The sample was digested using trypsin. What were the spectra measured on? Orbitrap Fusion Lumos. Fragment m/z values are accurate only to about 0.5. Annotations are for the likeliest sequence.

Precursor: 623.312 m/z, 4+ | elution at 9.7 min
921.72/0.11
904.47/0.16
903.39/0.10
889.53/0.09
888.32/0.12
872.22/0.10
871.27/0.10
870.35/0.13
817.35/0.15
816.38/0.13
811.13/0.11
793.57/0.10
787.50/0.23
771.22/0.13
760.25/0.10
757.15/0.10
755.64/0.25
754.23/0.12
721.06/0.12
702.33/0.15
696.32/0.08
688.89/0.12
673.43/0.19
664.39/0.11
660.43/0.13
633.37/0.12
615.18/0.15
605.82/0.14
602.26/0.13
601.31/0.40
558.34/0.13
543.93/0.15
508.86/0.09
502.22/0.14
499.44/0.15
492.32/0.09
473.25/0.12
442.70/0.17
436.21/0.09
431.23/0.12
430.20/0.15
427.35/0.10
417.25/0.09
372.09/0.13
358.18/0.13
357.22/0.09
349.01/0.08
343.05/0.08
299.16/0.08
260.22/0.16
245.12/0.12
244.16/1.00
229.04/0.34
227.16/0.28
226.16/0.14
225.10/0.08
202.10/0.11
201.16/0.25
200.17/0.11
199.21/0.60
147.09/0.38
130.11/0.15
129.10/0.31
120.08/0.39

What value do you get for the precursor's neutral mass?
First m/z − 1.00728, then × 4: 2489.219 Da.

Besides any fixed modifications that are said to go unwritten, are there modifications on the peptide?
No, none to report.

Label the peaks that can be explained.
147.09: y1; 260.22: y2; 430.20: y4; 558.34: y5; 673.43: y6; 502.22: y9^2+; 633.37: y11^2+; 921.72: y16^2+; 227.16: b2; 499.44: b9^2+; 129.10: y1-H2O; 199.21: a2; 120.08: imm. F

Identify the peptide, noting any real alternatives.
1. ILNNGHSFNVEFDDSQDKAVLK, 99%

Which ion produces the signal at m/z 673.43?
m/z 673.43: y6, the last 6 residues (DKAVLK), charge 1+.

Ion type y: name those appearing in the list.
y1, y2, y4, y5, y6, y9, y11 and y16.

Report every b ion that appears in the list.
b2 and b9.